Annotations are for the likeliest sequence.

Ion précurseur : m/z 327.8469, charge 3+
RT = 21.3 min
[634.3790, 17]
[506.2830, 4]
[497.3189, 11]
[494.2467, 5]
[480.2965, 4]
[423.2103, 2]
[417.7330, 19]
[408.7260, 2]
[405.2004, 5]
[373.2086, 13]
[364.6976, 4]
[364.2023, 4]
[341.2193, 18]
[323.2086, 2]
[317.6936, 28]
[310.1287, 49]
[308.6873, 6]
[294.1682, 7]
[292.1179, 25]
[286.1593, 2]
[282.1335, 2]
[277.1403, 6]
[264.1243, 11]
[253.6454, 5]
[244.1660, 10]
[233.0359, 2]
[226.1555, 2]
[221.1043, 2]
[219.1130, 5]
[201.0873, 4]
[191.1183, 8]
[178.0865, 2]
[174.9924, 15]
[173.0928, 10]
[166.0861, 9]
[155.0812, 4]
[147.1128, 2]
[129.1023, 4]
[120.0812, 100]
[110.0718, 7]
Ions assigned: 110.0718 -> imm H, 120.0812 -> imm F, 129.1023 -> y1-H2O, 147.1128 -> y1, 173.0928 -> int AE-CO, 191.1183 -> a2, 201.0873 -> int AE, 219.1130 -> b2, 226.1555 -> y2-H2O, 244.1660 -> y2, 294.1682 -> int HR, 317.6936 -> y5²⁺, 323.2086 -> y3-H2O, 341.2193 -> y3, 373.2086 -> y6-H2O²⁺, 405.2004 -> int EHR-H2O, 408.7260 -> y7-H2O²⁺, 417.7330 -> y7²⁺, 423.2103 -> int EHR, 480.2965 -> y4-NH3, 494.2467 -> int AEHR, 497.3189 -> y4, 634.3790 -> y5
Peptide call: FAEHRPPK [0.99]
Mods: none | Elemental formula: C45H68N14O11 | Calculated monoisotopic mass: 980.5192 Da | Error: -0.3 ppm | Protein: Splicing factor 3B subunit 1 (SF3B1, O75533) | Organism: Homo sapiens

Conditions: The sample was sourced from Homo sapiens. Fragmentation was done with HCD.